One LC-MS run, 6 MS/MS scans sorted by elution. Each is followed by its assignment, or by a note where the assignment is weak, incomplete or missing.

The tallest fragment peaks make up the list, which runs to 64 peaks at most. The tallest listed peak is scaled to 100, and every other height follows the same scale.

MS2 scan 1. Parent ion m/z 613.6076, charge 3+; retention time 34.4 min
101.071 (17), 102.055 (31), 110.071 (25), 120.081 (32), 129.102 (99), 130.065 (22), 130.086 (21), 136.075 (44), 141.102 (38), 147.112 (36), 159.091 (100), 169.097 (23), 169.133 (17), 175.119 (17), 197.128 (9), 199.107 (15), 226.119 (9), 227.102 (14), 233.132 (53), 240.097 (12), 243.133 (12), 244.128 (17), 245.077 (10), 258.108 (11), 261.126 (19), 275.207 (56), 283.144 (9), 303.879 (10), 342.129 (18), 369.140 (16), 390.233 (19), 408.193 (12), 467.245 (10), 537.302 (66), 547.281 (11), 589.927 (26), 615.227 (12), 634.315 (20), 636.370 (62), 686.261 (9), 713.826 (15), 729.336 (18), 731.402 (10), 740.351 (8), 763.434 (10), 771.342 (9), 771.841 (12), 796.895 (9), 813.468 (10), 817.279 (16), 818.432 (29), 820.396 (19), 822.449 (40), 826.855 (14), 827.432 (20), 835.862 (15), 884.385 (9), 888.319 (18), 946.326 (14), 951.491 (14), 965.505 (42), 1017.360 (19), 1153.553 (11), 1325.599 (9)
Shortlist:
1. APEDTGDSDEWVFDKK (confidence 99%)
Explained intensity: 62%; Protein match: Myosin-binding protein C, cardiac-type (MYBPC3, Q14896); Species: Homo sapiens
Explained peaks:
imm E 102.06
imm F 120.08
y1-H2O 129.10
y1-NH3 130.09
a2 141.10
y1 147.11
imm W 159.09
b2 169.10
PE-CO internal 199.11
PE internal 227.10
DK internal 244.13
ED internal 245.08
y2 275.21
PED internal 342.13
y3 390.23
y7-H2O^2 467.25
y4 537.30
y15^3 589.93
PEDTGD internal 615.23
y5 636.37
b7 686.26
y12^2 713.83
y13^2 771.34
y13^2 M+1 771.84
y6 822.45
y14-H2O^2 826.86
y14^2 835.86
y15^2 884.39
b9 888.32
y7 951.49
b10 1017.36
y9 1153.55
y11 1325.60

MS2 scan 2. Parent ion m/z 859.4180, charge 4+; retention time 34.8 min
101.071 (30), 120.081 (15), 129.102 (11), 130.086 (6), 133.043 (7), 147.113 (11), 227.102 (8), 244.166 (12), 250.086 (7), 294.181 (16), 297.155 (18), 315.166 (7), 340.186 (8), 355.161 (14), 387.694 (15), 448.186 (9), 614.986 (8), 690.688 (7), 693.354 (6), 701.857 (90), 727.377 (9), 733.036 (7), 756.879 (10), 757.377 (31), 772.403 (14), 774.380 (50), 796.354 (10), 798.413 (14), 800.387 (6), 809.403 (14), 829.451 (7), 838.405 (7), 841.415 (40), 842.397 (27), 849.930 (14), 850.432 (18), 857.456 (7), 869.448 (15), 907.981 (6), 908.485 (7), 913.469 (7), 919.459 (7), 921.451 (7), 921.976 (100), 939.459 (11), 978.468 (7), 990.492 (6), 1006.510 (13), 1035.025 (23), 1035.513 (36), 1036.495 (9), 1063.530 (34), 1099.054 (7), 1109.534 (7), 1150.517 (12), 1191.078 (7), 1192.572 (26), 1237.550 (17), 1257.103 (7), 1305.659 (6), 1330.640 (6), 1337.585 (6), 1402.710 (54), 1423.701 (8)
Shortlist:
1. REYKPKPREPFDLGEPEQSN[+0.9840]GGFPC[+57.0215]TTAPK isolated at M+1 (confidence 90%)
Explained intensity: 41%; Protein match: Endophilin-A2 (SH3GL1, Q99961); Species: Homo sapiens
Explained peaks:
imm Q 101.07
imm F 120.08
y1-H2O 129.10
y1-NH3 130.09
imm C(cam) 133.04
y1 147.11
y2 244.17
PEQ internal 355.16
y7^2 387.69
b15^3 614.99
b18^3 733.04
b12^2 772.40
y7 774.38
y15^2 796.35
b20^3 800.39
b22^3 838.41
b14^2 857.46
b15-NH3^2 913.47
y8 921.45
b15^2 921.98
y9 978.47
b17^2 1035.03
b18^2 1099.05
y11 1150.52
b20-H2O^2 1191.08
y12 1237.55
b22^2 1257.10
b23^2 1330.64

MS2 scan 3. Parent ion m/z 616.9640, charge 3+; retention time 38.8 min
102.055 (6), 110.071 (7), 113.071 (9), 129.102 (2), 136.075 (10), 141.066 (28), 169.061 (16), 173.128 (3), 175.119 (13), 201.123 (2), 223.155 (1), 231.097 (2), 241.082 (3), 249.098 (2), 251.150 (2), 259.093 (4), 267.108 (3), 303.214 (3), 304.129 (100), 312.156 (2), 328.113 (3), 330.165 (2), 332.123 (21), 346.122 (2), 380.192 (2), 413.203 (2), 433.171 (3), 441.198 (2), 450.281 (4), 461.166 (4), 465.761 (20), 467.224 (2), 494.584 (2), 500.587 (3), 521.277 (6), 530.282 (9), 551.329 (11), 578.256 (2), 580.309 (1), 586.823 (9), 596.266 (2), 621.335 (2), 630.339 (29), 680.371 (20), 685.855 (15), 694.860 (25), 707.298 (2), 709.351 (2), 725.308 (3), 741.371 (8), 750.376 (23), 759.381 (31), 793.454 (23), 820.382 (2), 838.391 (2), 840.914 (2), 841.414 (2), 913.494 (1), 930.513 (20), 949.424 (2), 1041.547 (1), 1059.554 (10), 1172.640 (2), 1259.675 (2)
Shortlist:
1. N[-17.0265]AYEESLEHLETFKR (confidence 75%)
Explained peaks:
imm E 102.06
imm H 110.07
imm Y 136.08
a2 141.07
b2 169.06
SL-CO internal 173.13
y1 175.12
SL internal 201.12
HL-CO internal 223.16
ET internal 231.10
EE-H2O internal 241.08
EH-H2O internal 249.10
HL internal 251.15
EE internal 259.09
EH internal 267.11
y2 303.21
a3 304.13
ESL-H2O internal 312.16
EES-H2O internal 328.11
ESL internal 330.17
b3 332.12
EES internal 346.12
LEH internal 380.19
a4 433.17
y3 450.28
b4 461.17
y7^2 465.76
SLEH internal 467.22
y8-H2O^2 521.28
y8^2 530.28
y4 551.33
y9^2 586.82
y10-H2O^2 621.34
y10^2 630.34
y5 680.37
y11-H2O^2 685.86
y11^2 694.86
y12-H2O^2 750.38
y12^2 759.38
y6 793.45
y13^2 840.91
y13^2 M+1 841.41
y7-NH3 913.49
y7 930.51
y8-H2O 1041.55
y8 1059.55
y9 1172.64
y10 1259.68

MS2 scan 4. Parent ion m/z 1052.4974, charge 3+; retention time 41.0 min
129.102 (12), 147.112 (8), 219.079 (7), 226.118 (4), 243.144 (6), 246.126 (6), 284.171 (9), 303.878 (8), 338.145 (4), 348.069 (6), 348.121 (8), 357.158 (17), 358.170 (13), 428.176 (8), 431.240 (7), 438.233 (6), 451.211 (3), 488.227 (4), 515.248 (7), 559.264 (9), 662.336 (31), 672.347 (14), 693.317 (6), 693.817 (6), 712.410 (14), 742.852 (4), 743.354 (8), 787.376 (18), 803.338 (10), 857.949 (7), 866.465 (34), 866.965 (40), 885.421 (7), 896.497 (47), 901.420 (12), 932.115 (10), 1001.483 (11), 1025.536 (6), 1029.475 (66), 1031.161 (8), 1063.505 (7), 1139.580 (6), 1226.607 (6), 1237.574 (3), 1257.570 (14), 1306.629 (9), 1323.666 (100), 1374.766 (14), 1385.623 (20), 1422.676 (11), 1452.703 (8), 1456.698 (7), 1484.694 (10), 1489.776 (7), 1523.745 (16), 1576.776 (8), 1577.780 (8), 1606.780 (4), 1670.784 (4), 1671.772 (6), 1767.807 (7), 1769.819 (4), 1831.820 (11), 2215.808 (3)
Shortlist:
1. MREAALN[+0.9840]NQPMQVM[+15.9949]AEPSNEPSPALFHK isolated at M+1 (confidence 85%)
Explained intensity: 72%; Protein match: Histone-lysine N-methyltransferase SMYD1 (SMYD1, Q8NB12); Species: Homo sapiens
Explained peaks:
y1-H2O 129.10
y1 147.11
M[+15.9949]A internal 219.08
QP internal 226.12
y2 284.17
M[+15.9949]AE internal 348.12
QPM internal 357.16
EPSN internal 428.18
y3 431.24
b8^2 451.21
b4 488.23
b5 559.26
y12^2 662.34
b6 672.35
b12^2 693.32
b12^2 M+1 693.82
y6 712.41
b13^2 742.85
b13^2 M+1 743.35
b7 787.38
y16^2 885.42
y8 896.50
b8 901.42
a9 1001.48
y9 1025.54
b9 1029.48
y19^2 1063.51
y10 1139.58
y11 1226.61
b11 1257.57
y12-NH3 1306.63
y12 1323.67
b12 1385.62
y13 1452.70
a13 1456.70
b13 1484.69
y14 1523.75
y15-CH4SO 1606.78
y15 1670.78
b16-CH4SO 1767.81
b16 1831.82

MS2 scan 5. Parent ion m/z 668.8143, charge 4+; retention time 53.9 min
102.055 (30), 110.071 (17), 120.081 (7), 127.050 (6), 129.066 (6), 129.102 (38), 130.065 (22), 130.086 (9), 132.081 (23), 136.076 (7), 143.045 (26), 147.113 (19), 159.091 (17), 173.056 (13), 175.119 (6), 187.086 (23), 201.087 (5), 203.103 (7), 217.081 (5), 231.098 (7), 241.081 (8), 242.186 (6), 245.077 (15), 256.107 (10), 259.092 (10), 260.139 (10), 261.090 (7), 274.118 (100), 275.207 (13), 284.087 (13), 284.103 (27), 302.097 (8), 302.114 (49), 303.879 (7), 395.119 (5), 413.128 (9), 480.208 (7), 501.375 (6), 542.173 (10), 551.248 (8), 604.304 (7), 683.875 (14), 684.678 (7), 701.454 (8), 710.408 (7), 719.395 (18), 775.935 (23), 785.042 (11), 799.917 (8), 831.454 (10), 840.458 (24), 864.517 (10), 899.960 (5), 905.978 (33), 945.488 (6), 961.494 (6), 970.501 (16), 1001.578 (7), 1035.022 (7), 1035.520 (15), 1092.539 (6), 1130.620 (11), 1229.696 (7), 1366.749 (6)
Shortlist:
1. DWEGDEEMELAHVEHYAELLKK isolated at M+1 (confidence 99%)
Explained intensity: 73%
Explained peaks:
imm E 102.06
imm H 110.07
y1-H2O 129.10
y1-NH3 130.09
imm Y 136.08
y1 147.11
imm W 159.09
GD internal 173.06
AE internal 201.09
DE-CO internal 217.08
EE-CO internal 231.10
EE-H2O internal 241.08
LK internal 242.19
DE internal 245.08
EE internal 259.09
EM internal 261.09
a2 274.12
y2 275.21
EGD-H2O internal 284.09
b2-H2O 284.10
EGD internal 302.10
b2 302.11
y4 501.38
y11^2 683.88
y6 701.45
y12^2 719.40
y13^2 775.94
y14-H2O^2 831.45
y14^2 840.46
y7 864.52
y15^2 905.98
y16-H2O^2 961.49
y16^2 970.50
y8 1001.58
y17^2 1035.02
y17^2 M+1 1035.52
y18^2 1092.54
y9 1130.62
y10 1229.70
y11 1366.75

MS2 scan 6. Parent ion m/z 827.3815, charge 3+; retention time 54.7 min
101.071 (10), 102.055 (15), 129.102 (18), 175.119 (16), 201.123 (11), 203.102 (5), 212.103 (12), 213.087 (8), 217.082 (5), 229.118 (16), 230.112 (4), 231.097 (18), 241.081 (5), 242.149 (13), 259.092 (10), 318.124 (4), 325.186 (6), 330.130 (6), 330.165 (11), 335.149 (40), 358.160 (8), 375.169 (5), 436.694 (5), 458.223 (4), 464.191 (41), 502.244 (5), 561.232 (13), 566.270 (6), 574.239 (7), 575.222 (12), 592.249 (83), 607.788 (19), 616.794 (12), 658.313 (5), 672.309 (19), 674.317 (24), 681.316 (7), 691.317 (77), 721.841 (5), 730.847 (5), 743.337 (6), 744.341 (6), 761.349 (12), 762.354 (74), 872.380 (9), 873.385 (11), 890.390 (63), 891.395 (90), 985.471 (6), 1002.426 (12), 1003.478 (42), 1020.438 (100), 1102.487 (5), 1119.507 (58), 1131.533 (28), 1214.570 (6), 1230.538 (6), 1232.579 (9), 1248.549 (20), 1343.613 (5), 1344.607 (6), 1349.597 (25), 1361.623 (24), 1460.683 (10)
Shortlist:
1. KMDADLSQ[+0.9840]LQTEVEEAVQEC[+57.0215]R (confidence 99%)
Explained intensity: 98%; Protein match: Myosin-7 (MYH7, P12883); Species: Homo sapiens
Explained peaks:
imm Q 101.07
imm E 102.06
y1 175.12
LS internal 201.12
TE-CO internal 203.10
QT-H2O internal 212.10
TE-H2O internal 213.09
SQ[+0.9840] internal 217.08
DL internal 229.12
QT internal 230.11
TE internal 231.10
EE-H2O internal 241.08
LQ internal 242.15
EE internal 259.09
y2-NH3 318.12
EEA internal 330.13
LSQ[+0.9840] internal 330.17
y2 335.15
EVE internal 358.16
b3 375.17
b8-H2O^2 436.69
SQ[+0.9840]LQ internal 458.22
y3 464.19
b9^2 502.24
b5 561.23
b10^2 566.27
y4-H2O 574.24
y4-NH3 575.22
y4 592.25
b11-H2O^2 607.79
b11^2 616.79
b12-H2O^2 672.31
b6 674.32
b12^2 681.32
y5 691.32
b13-H2O^2 721.84
b13^2 730.85
b7-H2O 743.34
y6-H2O 744.34
b7 761.35
y6 762.35
b8-H2O 872.38
y7-H2O 873.39
b8 890.39
y7 891.40
b9-H2O 985.47
y8-H2O 1002.43
b9 1003.48
y8 1020.44
y9-NH3 1102.49
y9 1119.51
b10 1131.53
b11-H2O 1214.57
y10-H2O 1230.54
b11 1232.58
y10 1248.55
b12-H2O 1343.61
b12-NH3 1344.61
y11 1349.60
b12 1361.62
b13 1460.68

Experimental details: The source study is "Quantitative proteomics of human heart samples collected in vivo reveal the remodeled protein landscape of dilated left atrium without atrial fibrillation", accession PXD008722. Sample species: Homo sapiens. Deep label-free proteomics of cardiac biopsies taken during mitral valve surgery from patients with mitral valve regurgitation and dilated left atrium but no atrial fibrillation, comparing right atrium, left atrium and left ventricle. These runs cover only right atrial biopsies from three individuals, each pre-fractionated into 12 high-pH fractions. Sample conditions: material: right atrium biopsy; clinical group: mitral valve regurgitation; fraction: 9. The protease here was trypsin. Tandem mass spectra were obtained on Q Exactive by means of HCD fragmentation.